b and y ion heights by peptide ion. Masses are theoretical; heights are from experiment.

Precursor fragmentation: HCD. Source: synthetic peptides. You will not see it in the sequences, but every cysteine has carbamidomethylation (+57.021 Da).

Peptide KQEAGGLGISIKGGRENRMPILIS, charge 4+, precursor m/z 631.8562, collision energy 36
835.9722=100 [y15^2]
735.9141=53 [y13^2]
921.0249=49 [y17^2]
741.3890=43 [b8]
671.8666=33 [y12^2]
769.4302=33 [b22^3]
571.2834=32 [b6]
792.4561=29 [y14^2]
726.9177=26 [b15^2]
106.0499=23 [y1]
219.1339=21 [y2]
1034.5884=16 [y20^2]
684.3675=15 [b7]
257.1608=14 [b2]
731.7355=14 [b21^3]
892.5142=12 [y16^2]
614.3524=11 [y17^3]
1070.1069=10 [y21^2]
854.4730=8 [b9]
386.2034=7 [b3]
690.0613=7 [y20^3]
457.2405=6 [b4]
557.6505=6 [y15^3]
484.9476=6 [b15^3]
595.3452=5 [y16^3]
1006.0777=5 [y19^2]
371.1981=5 [b8^2]
713.7404=5 [y21^3]
618.0098=4 [b18^3]
471.2562=4 [b10^2]
799.4408=4 [y23^3]
514.2620=4 [b5]
977.5670=4 [y18^2]
756.7546=4 [y22^3]
671.0542=3 [y19^3]
807.1249=3 [b23^3]
941.5051=3 [b10]
643.3559=3 [y11^2]
652.0471=3 [y18^3]
342.6874=3 [b7^2]
943.5394=2 [y8]
1072.5819=2 [y9]
286.1454=1 [b6^2]

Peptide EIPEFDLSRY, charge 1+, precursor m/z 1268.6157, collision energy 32
538.2984=100 [y4]
800.3937=49 [y6]
1087.5419=39 [b9]
1139.5731=36 [y9]
1026.4891=22 [y8]
653.3253=11 [y5]
731.3246=7 [b6]
338.1823=7 [y2]
340.1867=6 [b3]
425.2143=6 [y3]
243.1339=5 [b2]
844.4087=5 [b7]

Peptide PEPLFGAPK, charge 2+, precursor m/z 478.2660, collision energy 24
729.4294=100 [y7]
227.1026=65 [b2]
365.2183=29 [y7^2]
858.4720=8 [y8]
244.1656=7 [y2]
147.1128=5 [y1]
519.2925=4 [y5]
372.2242=4 [y4]
712.3665=4 [b7]
632.3766=3 [y6]